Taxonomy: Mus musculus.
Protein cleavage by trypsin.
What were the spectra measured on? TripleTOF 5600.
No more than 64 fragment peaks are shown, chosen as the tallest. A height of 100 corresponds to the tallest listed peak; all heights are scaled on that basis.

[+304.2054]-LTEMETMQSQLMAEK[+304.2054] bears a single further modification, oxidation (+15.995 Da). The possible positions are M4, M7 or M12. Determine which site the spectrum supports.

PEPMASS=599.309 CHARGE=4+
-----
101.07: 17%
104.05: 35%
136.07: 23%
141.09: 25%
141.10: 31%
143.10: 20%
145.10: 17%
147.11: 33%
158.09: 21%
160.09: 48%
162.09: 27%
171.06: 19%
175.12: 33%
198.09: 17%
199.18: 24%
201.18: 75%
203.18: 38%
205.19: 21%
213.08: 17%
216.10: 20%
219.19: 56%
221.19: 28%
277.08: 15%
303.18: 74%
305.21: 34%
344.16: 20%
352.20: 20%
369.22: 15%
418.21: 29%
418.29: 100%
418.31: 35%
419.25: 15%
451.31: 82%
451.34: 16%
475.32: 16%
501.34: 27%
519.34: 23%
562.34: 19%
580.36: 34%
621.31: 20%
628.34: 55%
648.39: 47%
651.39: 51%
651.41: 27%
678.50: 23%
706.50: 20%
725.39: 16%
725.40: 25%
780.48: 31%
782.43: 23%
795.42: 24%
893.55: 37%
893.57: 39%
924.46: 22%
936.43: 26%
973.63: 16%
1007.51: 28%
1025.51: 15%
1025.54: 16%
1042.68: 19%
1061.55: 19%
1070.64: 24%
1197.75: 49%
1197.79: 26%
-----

The modification sits at M4, so the peptide is [+304.2054]-LTEM[+15.9949]ETMQSQLMAEK[+304.2054]. Localization to M4 is in line with b_4 at 795.42, b_5 at 924.46 and b_6 at 1025.51; localization to M7 is not. Compatible with y_4 at 782.43, b_4 at 795.42 and b_5 at 924.46: M4. Not compatible: M12.

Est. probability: 99%
Matched peaks: imm Q 101.07 | imm M 104.05 | tag ion 305.21 | b_1 418.29 | y_1 451.31 | b_2-H2O 501.34 | b_2 519.34 | y_2-H2O 562.34 | y_2 580.36 | b_3 648.39 | y_3 651.39 | y_4 782.43 | b_4 795.42 | b_5 924.46 | b_6-H2O 1007.51 | b_6 1025.51